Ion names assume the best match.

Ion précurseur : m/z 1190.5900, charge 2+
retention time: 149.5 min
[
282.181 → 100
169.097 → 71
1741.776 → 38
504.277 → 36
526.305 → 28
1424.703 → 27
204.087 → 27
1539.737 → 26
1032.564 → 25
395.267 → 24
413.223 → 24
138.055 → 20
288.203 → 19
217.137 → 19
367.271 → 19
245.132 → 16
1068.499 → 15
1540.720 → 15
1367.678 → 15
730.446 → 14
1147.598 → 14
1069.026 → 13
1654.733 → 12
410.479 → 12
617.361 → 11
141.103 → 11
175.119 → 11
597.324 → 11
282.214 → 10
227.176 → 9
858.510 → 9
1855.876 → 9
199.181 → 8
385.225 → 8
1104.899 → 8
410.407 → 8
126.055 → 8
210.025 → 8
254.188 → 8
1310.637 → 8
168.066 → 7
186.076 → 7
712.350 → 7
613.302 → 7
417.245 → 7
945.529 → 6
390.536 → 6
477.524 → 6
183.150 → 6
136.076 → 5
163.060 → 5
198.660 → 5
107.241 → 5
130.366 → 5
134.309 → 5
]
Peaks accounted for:
- 282.181: internal IPA
- 169.097: internal PA
- 1741.776: y16
- 504.277: y4
- 526.305: b5
- 1424.703: y13
- 1539.737: y14
- 1032.564: y9
- 395.267: internal IPAI
- 413.223: b4
- 288.203: y2
- 217.137: a2
- 245.132: b2
- 1367.678: y12
- 730.446: y6
- 1147.598: y10
- 1654.733: y15
- 617.361: y5
- 141.103: internal PA-CO
- 175.119: y1
- 597.324: internal PAIISD
- 227.176: internal II
- 858.510: y7
- 199.181: internal II-CO
- 385.225: a4
- 1310.637: y11
- 417.245: y3
- 945.529: y8
- 136.076: imm. Y
Putative peptide: MIPAIISDN(deam)GGYDSSQLISELR
Reliability: near certain
Mods: deamidation on N9
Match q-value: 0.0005
Precursor neutral mass: 2379.165 Da
Residues whose order the peaks leave open: M1-I2, P3-A4

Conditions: The sample analysed here came from Dreissena rostriformis bugensis. Sample details: material: digestive gland. Digestion was done with trypsin. These spectra were measured on Q Exactive HF-X.